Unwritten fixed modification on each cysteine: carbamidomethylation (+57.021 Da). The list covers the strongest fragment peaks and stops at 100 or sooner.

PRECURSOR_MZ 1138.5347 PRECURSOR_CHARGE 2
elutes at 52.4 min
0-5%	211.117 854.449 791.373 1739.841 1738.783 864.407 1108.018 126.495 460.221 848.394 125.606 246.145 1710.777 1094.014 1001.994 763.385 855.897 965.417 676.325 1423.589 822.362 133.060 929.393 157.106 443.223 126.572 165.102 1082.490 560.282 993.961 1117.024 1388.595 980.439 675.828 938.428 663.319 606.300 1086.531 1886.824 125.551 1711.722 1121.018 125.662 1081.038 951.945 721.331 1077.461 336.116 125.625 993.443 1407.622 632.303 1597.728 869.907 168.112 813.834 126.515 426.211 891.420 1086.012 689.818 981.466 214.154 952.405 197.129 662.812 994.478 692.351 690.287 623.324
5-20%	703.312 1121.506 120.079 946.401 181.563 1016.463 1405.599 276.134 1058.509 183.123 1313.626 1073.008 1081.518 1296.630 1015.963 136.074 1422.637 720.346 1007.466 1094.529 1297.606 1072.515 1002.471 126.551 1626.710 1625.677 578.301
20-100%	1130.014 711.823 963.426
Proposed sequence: RATNYNAGDRSTDYGIFQIN (probable)
Modifications: none
Calculated monoisotopic mass: 2275.0618 Da
Error: -3.0 ppm
Intensity explained: 57%
Backbone bonds with an ion: 9 of 19
Source protein: Lysozyme C (LYZ, P61626)
Species: Homo sapiens
Peak identities: 133.060 -> y(1); 246.145 -> y(2); 854.449 -> y(7); 1313.626 -> y(11); 606.300 -> b(5); 720.346 -> b(6); 791.373 -> b(7); 848.394 -> b(8); 963.426 -> b(9); 1422.637 -> b(13); 711.823 -> b(13)^2; 951.945 -> b(17)^2; 1015.963 -> b(18)^2; 1072.515 -> b(19)^2; 1296.630 -> y(11)-NH3; 1016.463 -> y(18)-NH3^2; 211.117 -> b(2)-NH3; 426.211 -> b(4)-NH3; 703.312 -> b(6)-NH3; 946.401 -> b(9)-NH3; 1405.599 -> b(13)-NH3; 1625.677 -> b(15)-NH3; 1738.783 -> b(16)-NH3; 869.907 -> b(16)-NH3^2; 1007.466 -> b(18)-NH3^2; 692.351 -> a(6); 763.385 -> a(7); 1130.014 -> p-NH3^2; 276.134 -> FQ internal; 120.079 -> imm(F); 136.074 -> imm(Y); 1073.008 -> b(19)^2 M+1

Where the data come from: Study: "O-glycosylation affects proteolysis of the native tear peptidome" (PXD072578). Species of origin: Homo sapiens. Recorded for this sample: material: tear fluid; extract: endogenous peptides (10 kDa filtrate). The peptides under study were measured in the absence of a protease digestion step. MS/MS on Orbitrap Eclipse, fragmentation by HCD.